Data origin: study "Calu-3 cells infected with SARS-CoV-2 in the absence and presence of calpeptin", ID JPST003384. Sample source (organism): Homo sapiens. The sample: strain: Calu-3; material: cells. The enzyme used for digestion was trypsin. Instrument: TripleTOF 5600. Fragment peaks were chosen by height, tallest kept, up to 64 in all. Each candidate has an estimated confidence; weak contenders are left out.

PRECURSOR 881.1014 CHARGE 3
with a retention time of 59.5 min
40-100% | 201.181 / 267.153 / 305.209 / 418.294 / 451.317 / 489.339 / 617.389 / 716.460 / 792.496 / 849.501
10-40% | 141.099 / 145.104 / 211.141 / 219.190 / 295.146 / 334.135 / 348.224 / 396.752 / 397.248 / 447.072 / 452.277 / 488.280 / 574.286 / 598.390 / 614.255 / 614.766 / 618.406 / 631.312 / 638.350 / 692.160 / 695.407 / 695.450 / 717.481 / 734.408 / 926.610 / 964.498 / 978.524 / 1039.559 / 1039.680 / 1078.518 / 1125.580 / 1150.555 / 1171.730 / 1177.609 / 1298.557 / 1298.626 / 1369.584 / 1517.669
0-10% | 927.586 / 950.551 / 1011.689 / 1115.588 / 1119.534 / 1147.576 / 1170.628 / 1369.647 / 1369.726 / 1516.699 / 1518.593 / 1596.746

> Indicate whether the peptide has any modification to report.
Yes. Modification(s): an iTRAQ 8-plex tag on the N-terminus, methylthio (MMTS) blocking on C9 and an iTRAQ 8-plex tag on K19.

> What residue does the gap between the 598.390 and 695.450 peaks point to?
A difference of 97.060 is observed; it matches proline (P), residue mass 97.053.

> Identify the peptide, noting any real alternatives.
(+304.21)-LATGSDDNC(+45.99)AAFFEGPPFK(+304.21)
Conf.: very high

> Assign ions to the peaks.
| m/z | ion |
|---|---|
| 451.317 | y1 |
| 598.390 | y2 |
| 695.450 | y3 |
| 348.224 | y3(2+) |
| 792.496 | y4 |
| 396.752 | y4(2+) |
| 849.501 | y5 |
| 418.294 | b1 |
| 489.339 | b2 |
| 964.498 | b7 |
| 1078.518 | b8 |
| 1298.557 | b10 |
| 1369.584 | b11 |
| 1516.699 | b12 |

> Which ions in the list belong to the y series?
y1, y2, y3, y4 and y5.

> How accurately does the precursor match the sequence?
The m/z calculates to 881.1011, so the error is +0.4 ppm.